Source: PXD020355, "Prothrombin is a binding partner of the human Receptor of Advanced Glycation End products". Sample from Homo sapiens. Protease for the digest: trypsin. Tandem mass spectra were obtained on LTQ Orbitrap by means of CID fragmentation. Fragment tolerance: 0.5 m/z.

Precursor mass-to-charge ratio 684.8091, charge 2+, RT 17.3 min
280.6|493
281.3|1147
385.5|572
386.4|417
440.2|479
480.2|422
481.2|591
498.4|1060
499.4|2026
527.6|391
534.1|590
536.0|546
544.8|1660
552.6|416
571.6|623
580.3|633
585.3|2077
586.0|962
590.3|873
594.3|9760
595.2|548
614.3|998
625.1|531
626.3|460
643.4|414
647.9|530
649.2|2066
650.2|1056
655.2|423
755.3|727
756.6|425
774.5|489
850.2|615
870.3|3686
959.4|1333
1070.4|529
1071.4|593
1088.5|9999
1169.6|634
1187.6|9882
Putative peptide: LGQSLDC(+57.02)NAEVY
Confidence: firm
Modified residues: carbamidomethylation on C7
Molecular formula: C57H89N15O22S
Calculated mass: 1367.6027 Da
Backbone bonds with an ion: 6 of 11
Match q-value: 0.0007
Protein: Kininogen-1 (KNG1, P01042)
Species: Homo sapiens
Observed mass: 1367.604 Da
Residues the ladder does not order: L1-L5, N8-A9
Annotated peaks:
281.3,y2 or b3-H2O
499.4,b5
595.2,y5
614.3,b6
755.3,y6
870.3,y7
959.4,b9
1071.4,b10-NH3
1088.5,b10
1169.6,b11-H2O
1187.6,b11